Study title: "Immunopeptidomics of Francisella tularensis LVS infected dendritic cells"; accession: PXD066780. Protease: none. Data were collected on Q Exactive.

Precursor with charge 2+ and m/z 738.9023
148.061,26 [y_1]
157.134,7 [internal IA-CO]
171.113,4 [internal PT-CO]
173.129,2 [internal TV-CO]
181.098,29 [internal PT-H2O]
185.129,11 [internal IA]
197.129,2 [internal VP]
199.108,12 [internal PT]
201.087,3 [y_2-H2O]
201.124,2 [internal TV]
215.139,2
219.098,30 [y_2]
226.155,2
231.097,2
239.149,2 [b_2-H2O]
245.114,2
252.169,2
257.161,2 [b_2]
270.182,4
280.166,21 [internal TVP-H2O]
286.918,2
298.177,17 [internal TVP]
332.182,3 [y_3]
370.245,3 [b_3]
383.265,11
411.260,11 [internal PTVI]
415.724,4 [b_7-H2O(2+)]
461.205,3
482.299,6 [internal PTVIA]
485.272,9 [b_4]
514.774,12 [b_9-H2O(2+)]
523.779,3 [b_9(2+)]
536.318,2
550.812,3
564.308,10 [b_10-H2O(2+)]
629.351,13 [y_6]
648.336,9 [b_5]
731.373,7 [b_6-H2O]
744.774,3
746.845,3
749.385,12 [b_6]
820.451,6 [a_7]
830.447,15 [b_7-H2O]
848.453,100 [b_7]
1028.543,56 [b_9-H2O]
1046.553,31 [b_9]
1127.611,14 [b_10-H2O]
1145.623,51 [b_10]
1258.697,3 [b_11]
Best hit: KQIDYTVPTVIAE (0.99)
Modified residues: none | Matched intensity: 93% | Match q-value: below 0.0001 | From protein: Transmembrane protein 106B (Tmem106b, Q80X71) | Residues: 194-206 | Species: Mus musculus | Measured neutral mass: 1475.790 Da